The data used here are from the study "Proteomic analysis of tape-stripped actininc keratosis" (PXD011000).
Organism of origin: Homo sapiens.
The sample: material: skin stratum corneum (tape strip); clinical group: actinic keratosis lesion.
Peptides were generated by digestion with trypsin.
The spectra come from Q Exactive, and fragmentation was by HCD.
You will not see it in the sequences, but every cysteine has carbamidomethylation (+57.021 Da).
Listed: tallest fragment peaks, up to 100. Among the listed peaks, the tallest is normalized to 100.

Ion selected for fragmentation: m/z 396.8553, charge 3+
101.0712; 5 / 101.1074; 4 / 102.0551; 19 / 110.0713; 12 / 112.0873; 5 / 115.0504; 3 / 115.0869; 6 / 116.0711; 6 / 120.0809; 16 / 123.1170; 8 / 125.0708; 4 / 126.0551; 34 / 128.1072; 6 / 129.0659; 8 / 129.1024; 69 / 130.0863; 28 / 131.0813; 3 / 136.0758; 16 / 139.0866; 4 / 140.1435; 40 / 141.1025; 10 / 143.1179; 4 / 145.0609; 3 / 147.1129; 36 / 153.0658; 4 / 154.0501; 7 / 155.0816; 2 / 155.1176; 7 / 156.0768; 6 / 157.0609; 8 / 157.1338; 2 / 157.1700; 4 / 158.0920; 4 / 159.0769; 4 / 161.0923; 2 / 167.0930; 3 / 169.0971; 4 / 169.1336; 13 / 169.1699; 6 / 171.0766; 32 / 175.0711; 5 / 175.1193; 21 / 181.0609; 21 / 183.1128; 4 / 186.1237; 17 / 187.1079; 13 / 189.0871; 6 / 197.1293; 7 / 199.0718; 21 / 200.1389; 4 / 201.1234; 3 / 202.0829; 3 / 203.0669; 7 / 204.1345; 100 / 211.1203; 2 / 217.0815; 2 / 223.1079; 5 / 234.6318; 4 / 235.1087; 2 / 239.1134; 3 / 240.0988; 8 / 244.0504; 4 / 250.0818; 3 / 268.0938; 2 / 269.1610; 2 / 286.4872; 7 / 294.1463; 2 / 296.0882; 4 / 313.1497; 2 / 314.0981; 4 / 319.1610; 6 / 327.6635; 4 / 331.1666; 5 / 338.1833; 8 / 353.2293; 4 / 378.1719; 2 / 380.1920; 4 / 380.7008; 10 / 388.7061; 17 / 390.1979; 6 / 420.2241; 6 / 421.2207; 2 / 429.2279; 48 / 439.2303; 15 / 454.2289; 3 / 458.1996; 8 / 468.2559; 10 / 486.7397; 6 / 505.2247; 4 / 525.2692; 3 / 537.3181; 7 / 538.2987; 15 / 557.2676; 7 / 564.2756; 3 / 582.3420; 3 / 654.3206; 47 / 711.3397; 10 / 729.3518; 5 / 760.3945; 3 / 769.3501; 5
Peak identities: y1 +K (147.1129); y2 +G (204.1345); y3 +D (319.1610); y4 +A (390.1979); y5 +D (505.2247); y6^2 +R (331.1666); y7 +V (760.3945); y7^2 (380.7008); y8^2 +P (429.2279); y8^3 (286.4872); y9^2 +D (486.7397); b2 +ES (217.0815); y1-H2O (129.1024); y1-NH3 (130.0863); y2-H2O (186.1237); y2-NH3 (187.1079); y8-H2O^2 (420.2241); b2-H2O (199.0718); b3-H2O (314.0981); a1 (102.0551); a2 (189.0871); int. PVR (353.2293); int. RDAD (458.1996); int. DPVR (468.2559); int. PVRDAD (654.3206); imm K (101.1074); imm R-NH3 (112.0873)
Putative IDs:
1. ESDPVRDADGK: very high, 99%
Error: +1.9 ppm
Bonds covered: 9 of 10
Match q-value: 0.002
Neutral mass: 1187.544 Da
Residues the ladder does not order: E1-S2